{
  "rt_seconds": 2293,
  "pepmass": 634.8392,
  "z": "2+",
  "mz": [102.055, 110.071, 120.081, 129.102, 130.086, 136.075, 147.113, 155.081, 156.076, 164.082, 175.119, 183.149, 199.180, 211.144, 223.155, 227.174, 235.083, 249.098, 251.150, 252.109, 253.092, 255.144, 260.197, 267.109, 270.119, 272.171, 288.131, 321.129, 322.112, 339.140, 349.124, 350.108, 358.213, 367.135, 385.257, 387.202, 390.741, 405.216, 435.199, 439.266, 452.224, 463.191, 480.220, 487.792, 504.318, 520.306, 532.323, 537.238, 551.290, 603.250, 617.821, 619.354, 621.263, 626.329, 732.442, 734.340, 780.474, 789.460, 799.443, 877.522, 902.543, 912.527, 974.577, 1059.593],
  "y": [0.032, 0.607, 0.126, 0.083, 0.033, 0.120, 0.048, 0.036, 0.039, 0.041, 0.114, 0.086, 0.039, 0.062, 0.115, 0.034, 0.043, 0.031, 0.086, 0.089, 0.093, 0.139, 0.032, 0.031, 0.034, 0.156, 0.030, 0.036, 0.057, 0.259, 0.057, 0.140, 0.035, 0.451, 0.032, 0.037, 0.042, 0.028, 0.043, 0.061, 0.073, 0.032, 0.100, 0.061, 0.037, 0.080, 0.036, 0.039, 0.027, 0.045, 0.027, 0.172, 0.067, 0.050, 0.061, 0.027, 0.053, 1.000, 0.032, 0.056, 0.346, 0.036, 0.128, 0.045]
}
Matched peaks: imm H = 110.07, imm F = 120.08, y(1) = 175.12, IP-CO internal = 183.15, IP internal = 211.14, HI-CO internal = 223.16, HI internal = 251.15, N[Deamidated]H internal = 253.09, y(2)-NH3 = 255.14, y(2) = 272.17, a(3) = 339.14, b(3)-H2O = 349.12, b(3)-NH3 = 350.11, y(6)-NH3 2+ = 358.21, b(3) = 367.14, y(3) = 385.26, a(4) = 452.22, b(4)-NH3 = 463.19, b(4) = 480.22, y(9) 2+ = 520.31, y(4) = 532.32, b(5) = 537.24, y(5) = 619.35, parent-NH3 2+ = 626.33, y(6) = 732.44, y(7) = 789.46, y(8) = 902.54
Candidate: NN[Deamidated]HIGISFIPR (75%); or N[Deamidated]NHIGISFIPR (25%)
Measured neutral mass: 1267.664 Da

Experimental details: The sample was sourced from Homo sapiens. Sample details: run type: fraction series; strain: HCCLM3; material: cells; health: hepatocellular carcinoma; method: Q Exactive, data-dependent LC-MS/MS. Acquired with HCD fragmentation.